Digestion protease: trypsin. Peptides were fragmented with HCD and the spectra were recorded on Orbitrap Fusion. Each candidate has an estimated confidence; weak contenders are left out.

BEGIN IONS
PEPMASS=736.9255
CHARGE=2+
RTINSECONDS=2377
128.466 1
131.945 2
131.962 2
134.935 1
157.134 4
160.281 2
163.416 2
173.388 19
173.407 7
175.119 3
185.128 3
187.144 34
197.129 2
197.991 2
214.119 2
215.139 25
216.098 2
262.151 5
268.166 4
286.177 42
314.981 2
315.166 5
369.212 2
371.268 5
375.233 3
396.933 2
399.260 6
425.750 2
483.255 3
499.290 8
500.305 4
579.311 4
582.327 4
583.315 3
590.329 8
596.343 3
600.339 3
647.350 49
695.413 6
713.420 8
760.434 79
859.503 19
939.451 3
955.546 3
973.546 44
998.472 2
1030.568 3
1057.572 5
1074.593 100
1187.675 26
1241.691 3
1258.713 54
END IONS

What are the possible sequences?
TIAITNVIGSQLSR (0.99)

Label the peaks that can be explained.
y1 +R = 175.119 | y2 +S = 262.151 | y3 +L = 375.233 | y5 +SQ = 590.329 | y6 +G = 647.350 | y7 +I = 760.434 | y8 +V = 859.503 | y9 +N = 973.546 | y10 +T = 1074.593 | y11 +I = 1187.675 | y12 +A = 1258.713 | b2 +TI = 215.139 | b3 +A = 286.177 | b4 +I = 399.260 | b5 +T = 500.305 | b7 +NV = 713.420 | y10-NH3 = 1057.572 | y12-NH3 = 1241.691 | b2-H2O = 197.129 | b3-H2O = 268.166 | b6-H2O = 596.343 | b7-H2O = 695.413 | a2 = 187.144 | a4 = 371.268 | int IA-CO = 157.134 | int IA = 185.128 | int NV = 214.119 | int TN = 216.098 | int TNV = 315.166

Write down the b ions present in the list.
b2, b3, b4, b5 and b7.

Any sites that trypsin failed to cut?
No missed sites.